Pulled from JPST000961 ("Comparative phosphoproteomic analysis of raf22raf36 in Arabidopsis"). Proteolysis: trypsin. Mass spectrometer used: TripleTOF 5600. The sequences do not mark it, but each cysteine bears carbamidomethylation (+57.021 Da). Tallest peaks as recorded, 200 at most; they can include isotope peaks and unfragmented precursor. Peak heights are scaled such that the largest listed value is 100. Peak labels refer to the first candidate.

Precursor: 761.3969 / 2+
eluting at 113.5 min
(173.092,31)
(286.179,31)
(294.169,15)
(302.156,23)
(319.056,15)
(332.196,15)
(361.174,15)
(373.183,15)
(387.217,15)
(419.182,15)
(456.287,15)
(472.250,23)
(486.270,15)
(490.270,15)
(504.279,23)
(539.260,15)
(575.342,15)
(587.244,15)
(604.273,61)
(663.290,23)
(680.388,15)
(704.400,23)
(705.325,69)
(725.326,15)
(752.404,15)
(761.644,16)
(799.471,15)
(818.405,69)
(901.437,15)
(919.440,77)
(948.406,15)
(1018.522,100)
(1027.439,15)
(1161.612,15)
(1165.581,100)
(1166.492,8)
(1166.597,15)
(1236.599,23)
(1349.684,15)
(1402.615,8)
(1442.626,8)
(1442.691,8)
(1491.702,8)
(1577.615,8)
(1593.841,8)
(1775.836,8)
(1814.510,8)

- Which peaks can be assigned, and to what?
  173.092 b2 | 286.179 b3 | 332.196 LAF internal | 486.270 b5-H2O | 504.279 b5 | 587.244 y5-NH3 | 604.273 y5 | 704.400 b7 | 705.325 y6 | 752.404 parent-H2O++ | 799.471 b8-H2O | 818.405 y7 | 901.437 y8-H2O | 919.440 y8 | 1018.522 y9 | 1161.612 b11 | 1165.581 y10 | 1236.599 y11 | 1349.684 y12

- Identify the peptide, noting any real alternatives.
  TALAFVTLTNEGER
Certainty: very high

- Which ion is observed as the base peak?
  Peak m/z 1018.522 -> y9: the last 9 residues (VTLTNEGER), charge 1+.

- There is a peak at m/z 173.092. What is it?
  m/z 173.092: b2, the first 2 residues (TA), charge 1+.